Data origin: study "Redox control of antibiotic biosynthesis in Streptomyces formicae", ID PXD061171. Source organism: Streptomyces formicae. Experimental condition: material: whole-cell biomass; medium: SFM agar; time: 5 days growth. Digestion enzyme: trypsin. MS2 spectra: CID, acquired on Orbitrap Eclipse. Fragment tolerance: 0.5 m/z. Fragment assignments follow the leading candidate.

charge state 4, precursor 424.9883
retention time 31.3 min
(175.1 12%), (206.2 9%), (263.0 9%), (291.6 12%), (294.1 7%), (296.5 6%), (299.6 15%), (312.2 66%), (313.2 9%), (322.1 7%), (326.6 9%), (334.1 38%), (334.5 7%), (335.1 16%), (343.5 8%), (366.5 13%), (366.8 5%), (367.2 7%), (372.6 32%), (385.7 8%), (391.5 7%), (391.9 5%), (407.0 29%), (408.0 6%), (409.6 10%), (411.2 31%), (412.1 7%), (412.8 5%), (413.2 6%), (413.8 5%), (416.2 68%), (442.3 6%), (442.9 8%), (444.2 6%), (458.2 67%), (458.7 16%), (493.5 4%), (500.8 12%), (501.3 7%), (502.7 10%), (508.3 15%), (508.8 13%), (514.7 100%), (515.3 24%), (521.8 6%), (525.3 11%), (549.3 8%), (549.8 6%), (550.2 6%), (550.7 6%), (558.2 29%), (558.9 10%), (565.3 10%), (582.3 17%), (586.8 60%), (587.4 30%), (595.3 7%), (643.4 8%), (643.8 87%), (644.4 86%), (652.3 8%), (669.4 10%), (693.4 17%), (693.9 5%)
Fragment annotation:
175.1 → y_1+
312.2 → y_2+
411.2 → y_3+
206.2 → y_3++
525.3 → y_4+
582.3 → y_5+
669.4 → y_6+
442.3 → b_1+
299.6 → b_2++
458.2 → b_5++
514.7 → b_6++
558.2 → b_7++
372.6 → b_7+++
586.8 → b_8++
643.8 → b_9++
693.4 → b_10++
294.1 → y_2-H2O+
565.3 → y_5-NH3+
508.3 → y_4-NH3+ or b_11+++
412.1 → y_3+ isotope
Peptide: (+304.21)-HRPGYISGNVHR (0.99)
PTMs: a TMTpro tag on the N-terminus
Chemical formula: C68[13C]7H118N24[15N]2O19
Calculated mass: 1695.9242 Da
Mass error: -0.1 ppm
Intensity explained: 51%
Bonds covered: 9 of 11
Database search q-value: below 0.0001
Organism: Streptomyces formicae